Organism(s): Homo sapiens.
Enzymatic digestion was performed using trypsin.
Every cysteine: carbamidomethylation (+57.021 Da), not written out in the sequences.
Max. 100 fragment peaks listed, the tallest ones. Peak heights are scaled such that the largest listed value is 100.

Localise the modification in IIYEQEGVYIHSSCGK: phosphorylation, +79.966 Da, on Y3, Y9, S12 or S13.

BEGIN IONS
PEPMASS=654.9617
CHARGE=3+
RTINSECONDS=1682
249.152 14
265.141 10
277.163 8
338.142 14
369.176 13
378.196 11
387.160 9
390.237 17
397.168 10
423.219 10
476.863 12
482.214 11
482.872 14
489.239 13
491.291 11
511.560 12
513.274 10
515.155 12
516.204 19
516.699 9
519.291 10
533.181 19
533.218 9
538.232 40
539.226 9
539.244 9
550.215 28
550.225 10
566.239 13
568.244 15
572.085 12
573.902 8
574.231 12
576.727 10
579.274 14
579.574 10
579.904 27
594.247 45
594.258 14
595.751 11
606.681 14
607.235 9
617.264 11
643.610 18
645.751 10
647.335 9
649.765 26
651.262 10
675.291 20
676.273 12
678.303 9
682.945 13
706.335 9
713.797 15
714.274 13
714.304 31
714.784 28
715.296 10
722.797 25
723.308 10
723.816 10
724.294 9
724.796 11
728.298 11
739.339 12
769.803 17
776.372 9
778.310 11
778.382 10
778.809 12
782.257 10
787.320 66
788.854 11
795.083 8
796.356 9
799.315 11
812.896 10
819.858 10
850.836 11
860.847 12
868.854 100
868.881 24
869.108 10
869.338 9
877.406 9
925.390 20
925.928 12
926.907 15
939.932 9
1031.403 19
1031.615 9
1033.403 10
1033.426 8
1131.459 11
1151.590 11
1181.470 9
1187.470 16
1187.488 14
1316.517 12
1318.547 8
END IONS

When tested against y6++ at 338.142, y5 at 538.232 and y6 at 675.291, the placement at Y9 holds and the placement at S12 does not. With the modification on Y9 there is a fit to y6++ at 338.142, y5 at 538.232 and y6 at 675.291; with it on S13 there is not. Looking at y10++ at 594.247, y12++ at 722.797 and y13++ at 787.320, the match is with Y9, not with Y3. The position is Y9, as in IIYEQEGVY[Phospho]IHSSCGK.

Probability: 99%
Assigned peaks: y5 = 538.232; y6 = 675.291; y6++ = 338.142; y8 = 1031.403; y8++ = 516.204; y10 = 1187.488; y10++ = 594.247; y11 = 1316.517; y12++ = 722.797; y13++ = 787.320; y14++ = 868.854; y15++ = 925.390; y15+++ = 617.264; b3 = 390.237; b4 = 519.291; b5 = 647.335; b6 = 776.372; y11-H2O++ = 649.765; y12-H2O++ = 713.797; y12-NH3++ = 714.274; y13-H2O++ = 778.310; y13-NH3++ = 778.809; YEQE internal = 550.215